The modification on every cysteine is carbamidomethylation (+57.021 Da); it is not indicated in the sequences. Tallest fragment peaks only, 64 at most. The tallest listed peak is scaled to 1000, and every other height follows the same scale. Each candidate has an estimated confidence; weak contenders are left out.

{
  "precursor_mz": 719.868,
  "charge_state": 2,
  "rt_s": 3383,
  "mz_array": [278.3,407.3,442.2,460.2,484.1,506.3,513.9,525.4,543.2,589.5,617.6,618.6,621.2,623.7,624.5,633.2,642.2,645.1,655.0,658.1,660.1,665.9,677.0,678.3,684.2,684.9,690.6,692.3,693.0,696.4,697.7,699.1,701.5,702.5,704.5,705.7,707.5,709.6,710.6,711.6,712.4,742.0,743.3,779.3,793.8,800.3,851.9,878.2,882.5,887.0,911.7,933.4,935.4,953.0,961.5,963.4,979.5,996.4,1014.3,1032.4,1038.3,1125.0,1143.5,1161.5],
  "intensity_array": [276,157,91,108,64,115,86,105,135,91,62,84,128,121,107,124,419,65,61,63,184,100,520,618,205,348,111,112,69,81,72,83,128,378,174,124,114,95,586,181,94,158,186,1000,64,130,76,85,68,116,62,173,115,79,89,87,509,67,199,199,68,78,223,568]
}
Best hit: GGTLMTVTGDVEPR(+6.02)
P(correct): 0.99
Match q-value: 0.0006; Protein match: Cleavage stimulation factor subunit 2 (Cstf2, Q8BIQ5); Protein positions: 331-344; Measured neutral mass: 1437.721 Da; Residues the ladder does not order: G1-M5, T6-V7, P13-R14
Fragment annotation: 278.3: y2, 407.3: y3, 442.2: b5-H2O, 460.2: b5, 506.3: y4, 543.2: b6-H2O, 621.2: y5, 642.2: b7-H2O, 678.3: y6, 710.6: parent-H2O²⁺, 743.3: b8-H2O, 779.3: y7, 800.3: b9-H2O, 933.4: b10, 979.5: y9, 1032.4: b11, 1143.5: b12-H2O, 1161.5: b12

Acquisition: Derived from Mus musculus. Recorded for this sample: strain: TtT/GF; material: cultured cells; silac mix: vehicle (light) and TGFβ (heavy); fraction: fraction 4. The proteins underwent trypsin digestion. Recorded on LTQ Orbitrap. Fragments were measured at unit resolution, so match them within 0.5 m/z.